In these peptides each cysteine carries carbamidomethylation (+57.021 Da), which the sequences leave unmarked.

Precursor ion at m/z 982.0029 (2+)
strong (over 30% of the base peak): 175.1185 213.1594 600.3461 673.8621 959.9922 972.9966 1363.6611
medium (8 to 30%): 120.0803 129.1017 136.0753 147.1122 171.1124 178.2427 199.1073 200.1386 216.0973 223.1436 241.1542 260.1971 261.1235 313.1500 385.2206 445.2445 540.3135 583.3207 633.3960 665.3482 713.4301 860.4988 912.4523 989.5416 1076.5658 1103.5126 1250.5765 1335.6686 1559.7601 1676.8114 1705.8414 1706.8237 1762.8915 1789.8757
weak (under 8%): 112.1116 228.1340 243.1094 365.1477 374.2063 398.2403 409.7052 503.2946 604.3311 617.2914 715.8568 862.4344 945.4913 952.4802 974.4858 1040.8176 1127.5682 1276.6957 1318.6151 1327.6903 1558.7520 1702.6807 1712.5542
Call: (+26)-ITFGGDNRSEFIPTNLR
Reliability: 90%
Calculated mass: 1961.9959 Da | Explained intensity: 70% | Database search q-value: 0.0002 | Order taken from the database: F3-G4, G5-D6, N7-R8, T14-L16
Ions assigned: 175.12 = y1 | 503.29 = y4 | 600.35 = y5 | 713.43 = y6 | 860.50 = y7 | 989.54 = y8 | 1076.57 = y9 | 673.86 = y11++ | 912.45 = y16++ | 241.15 = b2 | 445.24 = b4 | 617.29 = b6 | 1103.51 = b10 | 1250.58 = b11 | 1363.66 = b12 | 385.22 = y3-NH3 | 583.32 = y5-NH3 | 665.35 = y11-NH3++ | 1558.75 = y14-NH3 | 1705.84 = y15-NH3 | 223.14 = b2-H2O | 112.11 = a1 | 213.16 = a2 | 1335.67 = a12 | 973.00 = prec-H2O++ | 171.11 = int PT-CO | 199.11 = int PT | 200.14 = int NL-CO | 216.10 = int TN | 228.13 = int NL | 313.15 = int PTN | 120.08 = Imm-F | 1559.76 = y14-NH3 isotope

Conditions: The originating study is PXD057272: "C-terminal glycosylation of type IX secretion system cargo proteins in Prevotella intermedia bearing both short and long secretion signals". The specimen is from Prevotella intermedia ATCC 25611 = DSM 20706. The sample: strain: ATCC 25611; medium: brain-heart infusion and tryptic soy broth with hemin, vitamin K and cysteine; time: 24 h growth. enzyme=trypsin. Measurements were performed with Orbitrap Fusion Lumos as the instrument.